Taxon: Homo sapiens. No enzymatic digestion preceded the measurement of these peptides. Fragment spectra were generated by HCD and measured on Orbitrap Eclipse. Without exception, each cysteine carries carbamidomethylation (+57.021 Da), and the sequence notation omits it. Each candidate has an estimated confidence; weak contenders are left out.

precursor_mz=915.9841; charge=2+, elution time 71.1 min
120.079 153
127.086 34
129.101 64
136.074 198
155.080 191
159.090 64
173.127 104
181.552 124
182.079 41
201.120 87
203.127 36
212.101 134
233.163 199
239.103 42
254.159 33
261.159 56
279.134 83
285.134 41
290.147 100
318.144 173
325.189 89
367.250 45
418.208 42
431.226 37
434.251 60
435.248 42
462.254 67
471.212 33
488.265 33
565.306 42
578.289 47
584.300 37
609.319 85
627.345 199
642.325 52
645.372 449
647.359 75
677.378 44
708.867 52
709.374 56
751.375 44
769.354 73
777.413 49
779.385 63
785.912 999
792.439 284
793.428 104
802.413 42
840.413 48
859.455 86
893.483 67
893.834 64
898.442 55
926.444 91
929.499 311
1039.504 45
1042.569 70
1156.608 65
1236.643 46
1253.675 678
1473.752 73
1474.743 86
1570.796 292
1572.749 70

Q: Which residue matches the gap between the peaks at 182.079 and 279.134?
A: Delta = 97.055; match: proline (P) (residue mass 97.053).

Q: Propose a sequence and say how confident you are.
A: LFPGYPNLHFPLRPY
Reliability: 99%

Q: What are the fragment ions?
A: y1 (182.079), y2 (279.134), y5 (645.372), y6 (792.439), y7 (929.499), y8 (1042.569), y9 (1156.608), y10 (1253.675), y10^2 (627.345), y11^2 (708.867), y12 (1473.752), y13 (1570.796), y13^2 (785.912), y14^2 (859.455), b2 (261.159), b5 (578.289), b11^2 (642.325), y3-NH3 (418.208), y10-NH3 (1236.643), y13-NH3^2 (777.413), a2 (233.163), int PG-CO (127.086), int PG (155.080), int PN (212.101), int RP (254.159), int HF (285.134), int PGY (318.144), Imm-F (120.079), Imm-Y (136.074), y11^2 iso1 (709.374), y12 iso1 (1474.743)

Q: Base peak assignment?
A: m/z: 785.912 | Ion: y13^2 | Description: the last 13 residues (PGYPNLHFPLRPY), charge 2+